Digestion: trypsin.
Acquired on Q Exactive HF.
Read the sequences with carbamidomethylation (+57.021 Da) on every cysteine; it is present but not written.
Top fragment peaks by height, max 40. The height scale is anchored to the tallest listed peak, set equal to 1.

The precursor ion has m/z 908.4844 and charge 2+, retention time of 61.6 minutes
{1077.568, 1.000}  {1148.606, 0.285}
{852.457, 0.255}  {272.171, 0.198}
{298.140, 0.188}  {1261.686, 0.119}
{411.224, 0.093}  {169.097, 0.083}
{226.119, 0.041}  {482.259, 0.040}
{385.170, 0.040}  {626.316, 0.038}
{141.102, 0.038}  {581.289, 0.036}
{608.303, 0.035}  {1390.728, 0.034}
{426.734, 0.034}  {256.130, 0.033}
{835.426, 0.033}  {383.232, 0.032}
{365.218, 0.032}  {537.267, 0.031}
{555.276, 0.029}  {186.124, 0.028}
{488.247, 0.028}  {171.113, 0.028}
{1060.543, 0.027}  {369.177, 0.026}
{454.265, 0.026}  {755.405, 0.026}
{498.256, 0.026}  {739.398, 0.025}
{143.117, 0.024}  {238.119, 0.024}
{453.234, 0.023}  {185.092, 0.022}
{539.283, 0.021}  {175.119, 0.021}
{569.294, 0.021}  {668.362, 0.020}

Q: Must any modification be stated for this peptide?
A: No, there is none to report.

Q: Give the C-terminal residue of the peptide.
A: R, arginine.

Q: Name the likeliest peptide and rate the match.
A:
1) GLSPAELAPQPPSVAEPR, firm

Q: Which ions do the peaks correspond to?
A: 175.119 y1, 272.171 y2, 755.405 y7, 852.457 y8, 1077.568 y10, 539.283 y10^2, 1148.606 y11, 1261.686 y12, 1390.728 y13, 171.113 b2, 555.276 b6, 668.362 b7, 739.398 b8, 835.426 y8-17, 1060.543 y10-17, 537.267 b6-18, 143.117 a2, 141.102 internal PA-28, 169.097 internal PA, 185.092 internal SP, 226.119 internal PQ, 238.119 internal SPA-18, 256.130 internal SPA, 298.140 internal PAE, 385.170 internal SPAE, 411.224 internal PAEL, 482.259 internal PAELA, 581.289 internal PPSVAE

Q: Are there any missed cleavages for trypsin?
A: Missed cleavages: none.

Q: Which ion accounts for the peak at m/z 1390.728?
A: m/z 1390.728 is identified as y13, representing the last 13 residues (ELAPQPPSVAEPR), charge 1+.